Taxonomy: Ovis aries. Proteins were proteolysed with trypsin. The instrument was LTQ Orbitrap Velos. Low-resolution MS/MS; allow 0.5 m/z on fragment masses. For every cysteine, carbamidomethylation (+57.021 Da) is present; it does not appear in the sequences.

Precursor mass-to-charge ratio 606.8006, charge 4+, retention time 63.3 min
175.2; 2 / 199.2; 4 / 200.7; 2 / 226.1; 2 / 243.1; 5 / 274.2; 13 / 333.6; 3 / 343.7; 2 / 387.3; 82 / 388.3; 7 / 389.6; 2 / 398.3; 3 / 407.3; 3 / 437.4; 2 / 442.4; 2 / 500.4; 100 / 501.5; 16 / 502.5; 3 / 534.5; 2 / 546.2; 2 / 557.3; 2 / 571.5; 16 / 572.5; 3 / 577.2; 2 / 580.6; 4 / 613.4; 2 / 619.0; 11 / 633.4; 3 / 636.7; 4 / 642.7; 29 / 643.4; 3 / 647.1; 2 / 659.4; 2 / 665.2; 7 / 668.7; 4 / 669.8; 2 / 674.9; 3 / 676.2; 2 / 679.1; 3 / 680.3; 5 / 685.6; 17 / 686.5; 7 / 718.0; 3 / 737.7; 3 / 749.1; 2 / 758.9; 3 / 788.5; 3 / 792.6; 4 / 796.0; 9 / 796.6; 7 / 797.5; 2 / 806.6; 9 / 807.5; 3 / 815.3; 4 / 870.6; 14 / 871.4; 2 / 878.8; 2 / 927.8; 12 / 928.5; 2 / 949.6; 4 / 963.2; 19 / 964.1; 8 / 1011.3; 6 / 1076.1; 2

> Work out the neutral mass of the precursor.
2423.173 Da, obtained as 4 × (m/z − 1.00728).

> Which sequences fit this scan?
NCELFEKHGEYGFQNALIVR [firm]

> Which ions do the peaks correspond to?
- 500.4: y4
- 387.3: y3
- 642.7: b16(3+)
- 963.2: b16(2+)
- 685.6: y6
- 571.5: y5
- 501.5: y4+i
- 870.6: b14(2+)
- 274.2: y2
- 927.8: b15(2+)
- 619.0: b15(3+)
- 806.6: b13(2+)
- 388.3: y3+i
- 686.5: y6+i
- 572.5: y5+i
- 407.3: y7(2+)
- 175.2: y1

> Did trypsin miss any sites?
1 skipped, after K7.

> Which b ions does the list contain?
b13, b14, b15 and b16.

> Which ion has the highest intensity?
The peak at m/z 500.4 is y4: the last 4 residues (LIVR), charge 1+.